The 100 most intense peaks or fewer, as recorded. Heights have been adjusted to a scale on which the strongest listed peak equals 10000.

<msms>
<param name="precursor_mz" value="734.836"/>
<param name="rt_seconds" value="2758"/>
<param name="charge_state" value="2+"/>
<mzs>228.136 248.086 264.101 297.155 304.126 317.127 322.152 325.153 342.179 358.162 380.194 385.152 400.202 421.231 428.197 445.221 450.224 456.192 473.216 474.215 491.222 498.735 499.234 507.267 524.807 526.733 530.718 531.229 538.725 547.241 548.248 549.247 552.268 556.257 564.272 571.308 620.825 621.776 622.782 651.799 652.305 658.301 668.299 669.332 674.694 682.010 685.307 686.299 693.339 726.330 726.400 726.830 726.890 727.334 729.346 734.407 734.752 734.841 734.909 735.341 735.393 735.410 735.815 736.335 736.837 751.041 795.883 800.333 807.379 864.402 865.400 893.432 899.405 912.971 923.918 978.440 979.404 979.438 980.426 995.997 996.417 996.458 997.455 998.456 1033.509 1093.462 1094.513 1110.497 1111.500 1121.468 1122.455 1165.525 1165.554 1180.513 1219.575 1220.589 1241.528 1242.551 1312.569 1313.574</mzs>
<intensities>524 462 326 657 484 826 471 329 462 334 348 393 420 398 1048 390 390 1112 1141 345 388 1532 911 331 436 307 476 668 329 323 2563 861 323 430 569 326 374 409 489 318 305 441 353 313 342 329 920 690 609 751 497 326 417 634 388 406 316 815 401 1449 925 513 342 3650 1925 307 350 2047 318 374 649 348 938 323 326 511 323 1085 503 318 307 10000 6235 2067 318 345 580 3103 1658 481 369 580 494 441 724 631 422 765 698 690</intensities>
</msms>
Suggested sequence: GVAMNPVDHPFGGGN [99%]
Formula: C63H93N19O20S; Matched intensity: 58%; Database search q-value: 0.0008; Neutral mass: 1467.657 Da; Specificity: one end was not made by the enzyme; Stretches of unproven order: G1-V2, P10-F11, G12-N15
Peak assignments: 304.126 is y4; 548.248 is y6; 685.307 is y7; 800.333 is y8; 899.405 is y9; 996.458 is y10; 498.735 is y10²⁺; 1110.497 is y11; 1241.528 is y12; 1312.569 is y13; 228.136 is b3; 473.216 is b5; 669.332 is b7; 1165.554 is b11; 531.229 is y6-NH3; 978.440 is y10-H2O; 979.438 is y10-NH3; 1093.462 is y11-NH3; 547.241 is y11-NH3²⁺; 456.192 is b5-NH3; 552.268 is b6-H2O; 445.221 is a5; 726.330 is precursor-NH3²⁺; 734.841 is precursor²⁺; 317.127 is AMN internal; 693.339 is PVDHPF internal; 499.234 is y10²⁺+i; 549.247 is y6+i; 726.830 is precursor-NH3²⁺+i; 735.341 is precursor²⁺+i; 997.455 is y10+i; 998.456 is y10+2i; 1111.500 is y11+i; 1313.574 is y13+i

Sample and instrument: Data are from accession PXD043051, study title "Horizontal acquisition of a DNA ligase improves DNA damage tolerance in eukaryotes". Sample source (organism): Adineta vaga. Conditions of this sample: material: whole animal soluble protein extract. The protein sample was treated with trypsin for digestion. Instrument used: timsTOF Pro.